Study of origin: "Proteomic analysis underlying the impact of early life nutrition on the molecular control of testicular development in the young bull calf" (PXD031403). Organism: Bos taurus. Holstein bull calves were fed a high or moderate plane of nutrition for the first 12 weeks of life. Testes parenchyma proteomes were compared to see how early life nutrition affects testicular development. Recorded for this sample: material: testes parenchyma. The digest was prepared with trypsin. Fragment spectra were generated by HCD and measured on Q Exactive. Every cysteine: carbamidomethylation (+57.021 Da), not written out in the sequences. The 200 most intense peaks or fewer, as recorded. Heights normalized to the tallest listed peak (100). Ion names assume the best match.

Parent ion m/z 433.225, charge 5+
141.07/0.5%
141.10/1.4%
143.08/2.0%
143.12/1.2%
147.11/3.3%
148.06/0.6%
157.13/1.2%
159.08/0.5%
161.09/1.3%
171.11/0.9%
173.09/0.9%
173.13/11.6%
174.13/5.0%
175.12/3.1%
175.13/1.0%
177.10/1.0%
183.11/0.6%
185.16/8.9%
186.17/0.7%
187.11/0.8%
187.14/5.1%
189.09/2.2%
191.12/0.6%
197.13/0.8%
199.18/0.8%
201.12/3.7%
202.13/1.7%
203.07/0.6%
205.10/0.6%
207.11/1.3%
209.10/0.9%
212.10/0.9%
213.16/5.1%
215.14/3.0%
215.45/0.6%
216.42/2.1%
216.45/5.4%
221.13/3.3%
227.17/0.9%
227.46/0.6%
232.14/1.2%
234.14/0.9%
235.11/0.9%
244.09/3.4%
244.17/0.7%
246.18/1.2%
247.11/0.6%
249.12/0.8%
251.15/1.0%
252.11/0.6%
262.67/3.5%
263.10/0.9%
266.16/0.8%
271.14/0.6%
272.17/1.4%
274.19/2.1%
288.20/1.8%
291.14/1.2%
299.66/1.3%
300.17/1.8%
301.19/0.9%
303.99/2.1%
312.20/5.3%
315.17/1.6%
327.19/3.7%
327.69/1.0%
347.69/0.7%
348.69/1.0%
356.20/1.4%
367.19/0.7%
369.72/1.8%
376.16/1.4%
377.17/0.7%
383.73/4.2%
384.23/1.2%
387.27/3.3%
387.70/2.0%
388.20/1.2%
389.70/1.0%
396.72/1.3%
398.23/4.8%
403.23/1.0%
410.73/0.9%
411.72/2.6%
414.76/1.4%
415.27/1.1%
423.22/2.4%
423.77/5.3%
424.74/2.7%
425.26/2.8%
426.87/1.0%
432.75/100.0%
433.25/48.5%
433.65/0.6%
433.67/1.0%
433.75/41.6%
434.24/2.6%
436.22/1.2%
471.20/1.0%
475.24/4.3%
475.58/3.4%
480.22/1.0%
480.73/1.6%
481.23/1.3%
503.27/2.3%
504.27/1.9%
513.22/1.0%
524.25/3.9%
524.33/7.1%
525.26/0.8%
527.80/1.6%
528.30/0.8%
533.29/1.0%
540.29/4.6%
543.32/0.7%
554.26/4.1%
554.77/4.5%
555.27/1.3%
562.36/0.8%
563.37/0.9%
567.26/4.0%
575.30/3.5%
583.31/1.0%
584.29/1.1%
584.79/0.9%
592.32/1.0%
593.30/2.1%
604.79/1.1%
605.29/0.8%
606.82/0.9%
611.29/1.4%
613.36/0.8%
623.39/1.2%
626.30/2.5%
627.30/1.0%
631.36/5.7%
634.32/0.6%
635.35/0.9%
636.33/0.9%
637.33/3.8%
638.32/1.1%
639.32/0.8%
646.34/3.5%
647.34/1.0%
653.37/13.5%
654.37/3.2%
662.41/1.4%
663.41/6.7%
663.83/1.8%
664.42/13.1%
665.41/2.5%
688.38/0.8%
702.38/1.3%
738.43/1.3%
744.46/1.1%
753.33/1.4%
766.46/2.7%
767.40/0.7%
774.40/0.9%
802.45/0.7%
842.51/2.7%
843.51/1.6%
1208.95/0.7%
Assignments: 147.11 -> y1+, 161.09 -> y3++, 234.14 -> y2+, 475.24 -> y13+++, 475.58 -> y13+++ 13C, 513.22 -> b4+, 533.29 -> y10-H2O++, 606.82 -> y11++, 626.30 -> b5+, 646.34 -> y6+, 647.34 -> y6+ 13C, 663.83 -> y12++
Likeliest peptide: FNHNLLPNETAHKPDLSSK
Confidence in the match: fairly high
Modifications: none | Elemental formula: C95H148N28O30 | Calculated mass: 2161.0916 Da | Matched intensity: 5% | Bond coverage: 9 of 18 | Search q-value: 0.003 | From protein: Zona occludens protein 1 (TJP1, A0AAA9S4Y0) | Measured neutral mass: 2161.089 Da
Probable co-eluting peptide: VLLDHLR, charge 2, m/z 433.27; its peaks: 175.12 -> y1+, 213.16 -> b2+, 288.20 -> y2+, 425.26 -> y3+, 540.29 -> y4+, 653.37 -> y5+, 766.46 -> y6+